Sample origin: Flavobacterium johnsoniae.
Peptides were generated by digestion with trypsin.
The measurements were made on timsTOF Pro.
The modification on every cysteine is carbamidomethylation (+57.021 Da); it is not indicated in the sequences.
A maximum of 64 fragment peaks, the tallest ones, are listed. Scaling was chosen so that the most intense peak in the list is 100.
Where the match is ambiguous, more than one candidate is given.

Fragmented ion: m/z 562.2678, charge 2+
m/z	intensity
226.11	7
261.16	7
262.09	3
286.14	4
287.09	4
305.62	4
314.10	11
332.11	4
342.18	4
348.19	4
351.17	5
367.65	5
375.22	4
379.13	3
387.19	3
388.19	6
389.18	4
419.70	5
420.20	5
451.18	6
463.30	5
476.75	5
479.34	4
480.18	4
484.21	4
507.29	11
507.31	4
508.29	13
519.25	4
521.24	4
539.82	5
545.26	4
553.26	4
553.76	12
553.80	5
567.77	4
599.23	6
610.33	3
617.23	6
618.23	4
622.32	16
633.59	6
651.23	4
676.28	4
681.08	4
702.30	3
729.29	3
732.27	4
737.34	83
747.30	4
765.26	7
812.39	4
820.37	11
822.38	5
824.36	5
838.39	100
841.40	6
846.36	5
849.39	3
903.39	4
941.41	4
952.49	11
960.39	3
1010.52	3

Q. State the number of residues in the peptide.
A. Length: 10 residues.

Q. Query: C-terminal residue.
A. K = lysine.

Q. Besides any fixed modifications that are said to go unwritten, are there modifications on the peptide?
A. No.

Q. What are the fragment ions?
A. 261.16 y2 +NK, 507.29 y4 +FV, 622.32 y5 +D, 737.34 y6 +D, 838.39 y7 +T, 419.70 y7²⁺, 286.14 b3 +GDL, 387.19 b4 +T, 617.23 b6 +DD, 820.37 y7-H2O, 484.21 b5-H2O, 599.23 b6-H2O, 960.39 b9-NH3, 553.26 prec-H2O²⁺, 553.76 prec-NH3²⁺, 314.10 int(TDD-H2O), 332.11 int(TDD)

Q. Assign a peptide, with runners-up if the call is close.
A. GDLTDDFVNK
Assignment confidence: near certain, 99%
Other contenders: none